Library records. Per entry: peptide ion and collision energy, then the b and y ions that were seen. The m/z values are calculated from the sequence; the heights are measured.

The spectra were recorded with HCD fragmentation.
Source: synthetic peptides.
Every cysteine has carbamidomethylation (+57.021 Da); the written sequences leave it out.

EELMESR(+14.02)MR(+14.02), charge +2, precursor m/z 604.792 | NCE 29
189.135 -- 60 [y1+]
259.092 -- 44 [b2+]
289.166 -- 60 [y4++]
320.175 -- 11 [y2+]
372.177 -- 27 [b3+]
475.749 -- 100 [y7++]
540.270 -- 56 [y8++]
889.408 -- 10 [b7+]
1020.449 -- 26 [b8+]

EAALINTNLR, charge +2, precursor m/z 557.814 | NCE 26
175.119 -- 3 [y1+]
201.087 -- 16 [b2+]
272.124 -- 33 [b3+]
288.203 -- 2 [y2+]
365.714 -- 5 [y6++]
385.208 -- 22 [b4+]
402.246 -- 5 [y3+]
422.256 -- 6 [y7++]
457.775 -- 6 [y8++]
493.293 -- 2 [y9++]
498.292 -- 6 [b5+]
503.294 -- 15 [y4+]
617.337 -- 100 [y5+]
713.383 -- 6 [b7+]
730.421 -- 80 [y6+]
843.505 -- 21 [y7+]
914.542 -- 17 [y8+]

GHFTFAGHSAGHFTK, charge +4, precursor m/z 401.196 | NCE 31
147.113 -- 17 [y1+]
195.088 -- 100 [b2+]
248.160 -- 22 [y2+]
266.648 -- 3 [y4++]
295.158 -- 3 [y5++]
295.484 -- 8 [y8+++]
295.640 -- 2 [b5++]
314.491 -- 3 [y9+++]
330.677 -- 2 [y6++]
338.170 -- 2 [y10+++]
342.156 -- 27 [b3+]
374.193 -- 4 [y7++]
387.193 -- 3 [y11+++]
395.229 -- 20 [y3+]
428.198 -- 2 [b8++]
442.722 -- 9 [y8++]
443.204 -- 23 [b4+]
471.233 -- 8 [y9++]
506.752 -- 11 [y10++]
532.288 -- 4 [y4+]
535.744 -- 3 [b11++]
580.286 -- 5 [y11++]
589.309 -- 10 [y5+]
590.272 -- 11 [b5+]
630.810 -- 5 [y12++]
660.346 -- 8 [y6+]
718.331 -- 4 [b7+]
747.378 -- 22 [y7+]
884.437 -- 2 [y8+]
941.459 -- 4 [y9+]
1012.496 -- 3 [y10+]

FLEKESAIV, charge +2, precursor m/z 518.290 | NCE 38
118.086 -- 100 [y1+]
231.170 -- 23 [y2+]
261.160 -- 48 [b2+]
388.213 -- 4 [y7++]
390.202 -- 20 [b3+]
518.297 -- 11 [b4+]
646.377 -- 2 [y6+]
647.340 -- 25 [b5+]
734.372 -- 22 [b6+]
775.420 -- 6 [y7+]
805.409 -- 59 [b7+]
918.493 -- 4 [b8+]

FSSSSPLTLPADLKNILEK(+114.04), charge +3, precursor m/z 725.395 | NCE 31
235.108 -- 46 [b2+]
261.156 -- 68 [y1+]
322.140 -- 5 [b3+]
390.198 -- 26 [y2+]
409.172 -- 2 [b4+]
486.298 -- 2 [y7++]
496.204 -- 5 [b5+]
503.282 -- 16 [y3+]
616.366 -- 7 [y4+]
627.856 -- 45 [y10++]
684.398 -- 11 [y11++]
706.341 -- 3 [b7+]
730.409 -- 8 [y5+]
734.922 -- 6 [y12++]
791.464 -- 3 [y13++]
807.388 -- 4 [b8+]
836.451 -- 2 [b16++]
839.991 -- 62 [y14++]
858.504 -- 11 [y6+]
883.507 -- 11 [y15++]
920.472 -- 3 [b9+]
927.023 -- 4 [y16++]
957.515 -- 3 [b18++]
970.539 -- 13 [y17++]
1014.055 -- 10 [y18++]
1086.615 -- 9 [y8+]
1157.652 -- 7 [y9+]
1254.705 -- 100 [y10+]
1367.789 -- 8 [y11+]
1468.837 -- 8 [y12+]

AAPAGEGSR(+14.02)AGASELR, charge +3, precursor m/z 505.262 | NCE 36
143.081 -- 4 [b2+]
175.119 -- 7 [y1+]
240.134 -- 1 [b3+]
288.203 -- 21 [y2+]
509.275 -- 16 [y10++]
573.797 -- 4 [y11++]
602.307 -- 73 [y12++]
632.336 -- 4 [y6+]
637.826 -- 100 [y13++]
686.352 -- 27 [y14++]
703.373 -- 5 [y7+]

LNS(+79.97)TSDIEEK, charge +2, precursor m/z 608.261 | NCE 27
147.113 -- 54 [y1+]
228.134 -- 99 [b2+]
276.155 -- 58 [y2+]
395.133 -- 19 [b3+]
405.198 -- 36 [y3+]
518.282 -- 40 [y4+]
551.719 -- 42 [y9++]
633.309 -- 27 [y5+]
720.341 -- 100 [y6+]
821.389 -- 54 [y7+]
988.387 -- 87 [y8+]
1102.430 -- 42 [y9+]

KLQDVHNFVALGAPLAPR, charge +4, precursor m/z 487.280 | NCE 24
272.172 -- 3 [y2+]
277.176 -- 100 [y5++]
312.695 -- 2 [y6++]
343.209 -- 17 [y3+]
418.225 -- 2 [b7++]
441.579 -- 4 [b12+++]
456.293 -- 17 [y4+]
485.272 -- 1 [b4+]
491.759 -- 7 [b8++]
541.293 -- 12 [b9++]
553.346 -- 48 [y5+]
576.812 -- 35 [b10++]
633.354 -- 11 [b11++]
661.864 -- 72 [b12++]
681.404 -- 4 [y7+]
697.383 -- 38 [b13++]
1081.579 -- 1 [b9+]

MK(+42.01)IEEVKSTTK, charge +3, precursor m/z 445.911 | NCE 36
147.113 -- 55 [y1+]
248.160 -- 33 [y2+]
302.153 -- 100 [b2+]
332.205 -- 11 [y6++]
349.208 -- 23 [y3+]
415.237 -- 28 [b3+]
436.240 -- 96 [y4+]
461.248 -- 17 [y8++]
517.790 -- 10 [y9++]
544.280 -- 13 [b4+]
564.335 -- 61 [y5+]
602.843 -- 9 [y10++]
663.404 -- 33 [y6+]
673.323 -- 3 [b5+]
792.446 -- 55 [y7+]
921.489 -- 77 [y8+]
1034.573 -- 12 [y9+]